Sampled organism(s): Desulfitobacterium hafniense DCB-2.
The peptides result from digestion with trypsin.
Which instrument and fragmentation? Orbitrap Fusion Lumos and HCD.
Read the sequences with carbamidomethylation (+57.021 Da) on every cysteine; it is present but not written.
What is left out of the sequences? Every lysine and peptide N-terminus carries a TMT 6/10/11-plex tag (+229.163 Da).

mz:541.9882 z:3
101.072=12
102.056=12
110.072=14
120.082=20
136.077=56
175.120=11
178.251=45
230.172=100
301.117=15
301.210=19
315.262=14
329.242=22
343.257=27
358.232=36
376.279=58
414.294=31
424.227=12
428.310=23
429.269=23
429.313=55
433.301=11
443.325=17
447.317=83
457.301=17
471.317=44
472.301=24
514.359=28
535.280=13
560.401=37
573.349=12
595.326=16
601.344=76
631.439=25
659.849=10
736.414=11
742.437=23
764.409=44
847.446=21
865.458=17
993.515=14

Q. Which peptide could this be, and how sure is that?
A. LEEYTQALAK (99%)

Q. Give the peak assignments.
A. imm. Q (101.072), imm. E (102.056), imm. Y (136.077), intact tag (230.172), a1 (315.262), b1 (343.257), y1 (376.279), y2 (447.317), b2 (472.301), y3 (560.401), a3 (573.349), b3 (601.344), y4 (631.439), a4 (736.414), b4 (764.409), b5-H2O (847.446), b5 (865.458), b6 (993.515)

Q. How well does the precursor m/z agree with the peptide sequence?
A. Taking 541.9834 as the calculated m/z, the error equals +8.8 ppm.

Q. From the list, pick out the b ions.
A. b1, b2, b3, b4, b5 and b6.